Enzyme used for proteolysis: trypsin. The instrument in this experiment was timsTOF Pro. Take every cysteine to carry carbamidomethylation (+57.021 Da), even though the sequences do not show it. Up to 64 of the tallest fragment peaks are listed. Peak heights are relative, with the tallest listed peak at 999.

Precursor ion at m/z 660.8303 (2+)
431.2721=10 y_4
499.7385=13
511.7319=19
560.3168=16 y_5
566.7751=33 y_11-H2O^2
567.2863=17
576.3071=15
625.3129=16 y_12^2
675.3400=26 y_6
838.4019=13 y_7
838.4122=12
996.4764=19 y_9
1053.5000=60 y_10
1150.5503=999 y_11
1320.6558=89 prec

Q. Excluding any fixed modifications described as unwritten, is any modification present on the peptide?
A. The answer is no.

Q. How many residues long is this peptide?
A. Residues: 13.

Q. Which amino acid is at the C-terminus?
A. Lysine (K).

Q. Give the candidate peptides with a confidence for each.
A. AVPGGTYDEAGRK
Certainty: 0.99
Alternative assignments: none in contention

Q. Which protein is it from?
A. Proline-rich extensin (BruAb2_0441, Q578R9), residues 248 to 260.

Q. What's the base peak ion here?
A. m/z 1150.5503: y_11, the last 11 residues (PGGTYDEAGRK), charge 1+.

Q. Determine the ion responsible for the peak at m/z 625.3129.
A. m/z: 625.3129 | Ion: y_12^2 | Description: the last 12 residues (VPGGTYDEAGRK), charge 2+